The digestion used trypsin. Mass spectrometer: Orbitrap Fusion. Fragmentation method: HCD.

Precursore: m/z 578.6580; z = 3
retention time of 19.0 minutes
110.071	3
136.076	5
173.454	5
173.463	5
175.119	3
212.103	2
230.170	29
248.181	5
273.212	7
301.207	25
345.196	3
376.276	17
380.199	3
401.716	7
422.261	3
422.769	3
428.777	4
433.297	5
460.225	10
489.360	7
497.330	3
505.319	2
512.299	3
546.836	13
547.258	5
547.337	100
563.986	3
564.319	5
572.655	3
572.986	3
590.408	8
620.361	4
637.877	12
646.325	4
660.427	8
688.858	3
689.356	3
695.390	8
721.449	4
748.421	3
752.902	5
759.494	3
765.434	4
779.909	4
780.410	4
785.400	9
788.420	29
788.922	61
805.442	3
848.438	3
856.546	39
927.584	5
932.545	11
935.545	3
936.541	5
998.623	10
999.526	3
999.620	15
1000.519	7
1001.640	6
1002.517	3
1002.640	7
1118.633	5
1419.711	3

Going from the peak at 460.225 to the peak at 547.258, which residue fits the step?
Measured gap 87.033 versus residue mass 87.032: a match to serine (S).

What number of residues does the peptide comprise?
Its length is 11 residues.

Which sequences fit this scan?
1. [+229.1629]-DDSVRPNMTLK[+229.1629], very high, 99%

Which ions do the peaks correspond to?
intact tag 230.170
y1 376.276
y9++ 637.877
y6 932.545
b2 460.225
b5-NH3 785.400
y3 590.408
y10++ 695.390
b5++ 401.716
y2 489.360
b3 547.258
y4 721.449
b4 646.325
prec-NH3+++ 572.986
prec-H2O+++ 572.655
b1 345.196
Further peaks fit a co-eluting peptide: [+229.1629]-APVGGLGK[+229.1629] [z=2] - y2 433.297, b3 497.330, y5 660.427, y6 759.494, y7 856.546